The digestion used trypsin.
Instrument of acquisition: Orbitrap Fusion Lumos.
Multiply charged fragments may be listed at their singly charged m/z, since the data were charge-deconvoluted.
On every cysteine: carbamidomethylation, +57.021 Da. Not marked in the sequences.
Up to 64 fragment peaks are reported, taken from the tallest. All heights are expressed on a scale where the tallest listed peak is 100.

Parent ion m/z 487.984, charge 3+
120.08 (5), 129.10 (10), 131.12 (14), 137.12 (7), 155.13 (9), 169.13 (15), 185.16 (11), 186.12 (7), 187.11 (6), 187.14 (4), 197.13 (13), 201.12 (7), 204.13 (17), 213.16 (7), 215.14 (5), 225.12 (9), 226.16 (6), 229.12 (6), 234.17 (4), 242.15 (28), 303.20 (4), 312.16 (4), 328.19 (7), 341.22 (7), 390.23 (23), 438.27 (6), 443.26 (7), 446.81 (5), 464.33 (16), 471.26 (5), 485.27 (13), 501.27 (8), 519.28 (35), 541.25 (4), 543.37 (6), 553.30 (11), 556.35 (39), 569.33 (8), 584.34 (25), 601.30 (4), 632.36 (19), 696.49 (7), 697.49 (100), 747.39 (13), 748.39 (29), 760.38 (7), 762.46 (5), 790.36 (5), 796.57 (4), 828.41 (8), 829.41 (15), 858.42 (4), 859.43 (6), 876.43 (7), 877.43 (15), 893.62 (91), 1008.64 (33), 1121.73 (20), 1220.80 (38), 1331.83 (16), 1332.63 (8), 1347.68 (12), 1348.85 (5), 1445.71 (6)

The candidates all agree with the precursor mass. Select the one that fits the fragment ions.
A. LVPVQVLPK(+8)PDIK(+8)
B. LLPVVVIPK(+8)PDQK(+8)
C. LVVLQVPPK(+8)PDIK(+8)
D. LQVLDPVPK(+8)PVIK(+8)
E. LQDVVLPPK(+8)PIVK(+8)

Choice D (LQVLDPVPK(+8)PVIK(+8)). Count of matched b and y ions: 3 for A, 2 for B, 3 for C, 12 for D and 6 for E.

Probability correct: 0.99
Explained peaks:
137.12	y1-18
155.13	y1
169.13	internal PV-28
185.16	internal VL-28
197.13	internal PV
201.12	internal LD-28
213.16	internal VL
225.12	b2-17
229.12	internal LD
234.17	internal PK(+8)
242.15	b2
312.16	internal DPV
328.19	internal VLD
341.22	b3
464.33	y4
543.37	internal PK(+8)PVI
569.33	b5
697.49	y6
796.57	y7
893.62	y8
1008.64	y9
1121.73	y10
1220.80	y11
1331.83	y12-17
1348.85	y12